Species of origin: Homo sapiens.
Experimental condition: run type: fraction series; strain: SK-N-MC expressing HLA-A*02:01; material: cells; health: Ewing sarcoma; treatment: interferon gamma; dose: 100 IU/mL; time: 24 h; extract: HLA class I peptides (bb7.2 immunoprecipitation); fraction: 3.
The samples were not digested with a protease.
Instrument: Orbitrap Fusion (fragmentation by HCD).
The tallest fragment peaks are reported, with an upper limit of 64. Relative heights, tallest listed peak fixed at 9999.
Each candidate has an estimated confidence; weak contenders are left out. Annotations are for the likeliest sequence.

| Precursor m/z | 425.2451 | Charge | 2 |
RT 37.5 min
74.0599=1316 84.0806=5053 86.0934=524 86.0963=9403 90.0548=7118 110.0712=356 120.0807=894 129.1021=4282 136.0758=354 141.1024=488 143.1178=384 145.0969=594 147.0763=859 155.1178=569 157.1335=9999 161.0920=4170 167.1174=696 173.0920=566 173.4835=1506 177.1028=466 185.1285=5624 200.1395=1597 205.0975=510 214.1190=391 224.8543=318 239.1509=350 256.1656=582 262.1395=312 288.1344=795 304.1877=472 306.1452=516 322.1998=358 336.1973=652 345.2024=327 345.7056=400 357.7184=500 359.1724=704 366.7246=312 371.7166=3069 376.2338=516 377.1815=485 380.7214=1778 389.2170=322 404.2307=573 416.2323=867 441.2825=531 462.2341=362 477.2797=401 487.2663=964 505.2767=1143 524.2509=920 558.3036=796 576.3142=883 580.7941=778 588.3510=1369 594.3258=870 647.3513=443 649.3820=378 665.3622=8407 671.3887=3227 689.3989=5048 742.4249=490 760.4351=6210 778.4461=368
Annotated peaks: 90.0548 y1+; 161.0920 y2+; 262.1395 y3+; 594.3258 y6+; 665.3622 y7+; 778.4461 y8+; 185.1285 b2+; 256.1656 b3+; 441.2825 b5+; 588.3510 b6+; 689.3989 b7+; 345.2024 b7++; 760.4351 b8+; 380.7214 b8++; 576.3142 y6-H2O+; 647.3513 y7-H2O+; 167.1174 b2-H2O+; 671.3887 b7-H2O+; 336.1973 b7-H2O++; 742.4249 b8-H2O+; 371.7166 b8-H2O++; 157.1335 a2+; 145.0969 int(TA-CO); 173.0920 int(TA); 177.1028 int(GF-CO); 200.1395 int(AK); 205.0975 int(GF); 288.1344 int(GFT-H2O); 306.1452 int(GFT); 377.1815 int(GFTA); 404.2307 int(AKGF); 74.0599 imm T; 84.0806 imm K-NH3; 86.0963 imm L/I; 120.0807 imm F
Best match: ALAKGFTAA [99%]
Formula: C39H64N10O11
Calculated mass: 848.4756 Da
Precursor error: +0.1 ppm
Bonds covered: 7 of 8
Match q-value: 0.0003
Species: Homo sapiens
Precursor neutral mass: 848.476 Da
Residues the ladder does not order: K4-G5